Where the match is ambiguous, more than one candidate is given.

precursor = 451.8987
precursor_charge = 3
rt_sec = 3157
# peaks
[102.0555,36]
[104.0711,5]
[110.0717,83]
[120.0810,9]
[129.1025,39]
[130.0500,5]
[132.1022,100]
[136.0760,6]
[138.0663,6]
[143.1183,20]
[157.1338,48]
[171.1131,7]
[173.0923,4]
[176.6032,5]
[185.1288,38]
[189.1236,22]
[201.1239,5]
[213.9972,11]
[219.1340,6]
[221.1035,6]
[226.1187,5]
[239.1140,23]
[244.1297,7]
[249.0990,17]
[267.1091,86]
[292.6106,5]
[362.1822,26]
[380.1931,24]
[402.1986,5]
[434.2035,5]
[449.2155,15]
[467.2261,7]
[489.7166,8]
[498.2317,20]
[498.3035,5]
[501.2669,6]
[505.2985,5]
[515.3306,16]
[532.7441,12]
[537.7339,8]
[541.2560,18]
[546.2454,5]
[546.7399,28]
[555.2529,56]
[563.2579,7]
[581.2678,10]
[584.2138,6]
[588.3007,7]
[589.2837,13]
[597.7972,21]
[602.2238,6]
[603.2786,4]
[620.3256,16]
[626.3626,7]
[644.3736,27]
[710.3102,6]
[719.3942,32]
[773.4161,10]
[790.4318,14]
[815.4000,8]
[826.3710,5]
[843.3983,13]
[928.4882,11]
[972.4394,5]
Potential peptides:
1. HELSNEERNLL (99%)
Modifications: none
Theoretical neutral mass: 1352.6684 Da
Precursor error: +4.3 ppm
Bond coverage: 9 of 10
Protein's organism: Homo sapiens
Order not fixed by the main ion series: H1-E2
Assignments: 132.1022 is y1 +L; 515.3306 is y4 +RNL; 644.3736 is y5 +E; 773.4161 is y6 +E; 267.1091 is b2 +HE; 380.1931 is b3 +L; 467.2261 is b4 +S; 581.2678 is b5 +N; 710.3102 is b6 +E; 498.2317 is b8++ +ER; 555.2529 is b9++ +N; 498.3035 is y4-NH3; 626.3626 is y5-H2O; 249.0990 is b2-H2O; 362.1822 is b3-H2O; 449.2155 is b4-H2O; 563.2579 is b5-H2O; 489.7166 is b8-NH3++; 546.2454 is b9-H2O++; 546.7399 is b9-NH3++; 603.2786 is b10-NH3++; 239.1140 is a2; 201.1239 is LS internal; 102.0555 is imm E; 110.0717 is imm H

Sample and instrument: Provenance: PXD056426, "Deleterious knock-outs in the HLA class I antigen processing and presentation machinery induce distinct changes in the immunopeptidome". The sample under study is from Homo sapiens. Conditions of this sample: strain: HAP1; material: cultured cells; extract: HLA class I immunopeptides (W6/32 immunoprecipitation). Digestion protocol: none (no protease). Tandem mass spectra were obtained on Q Exactive HF by means of HCD fragmentation.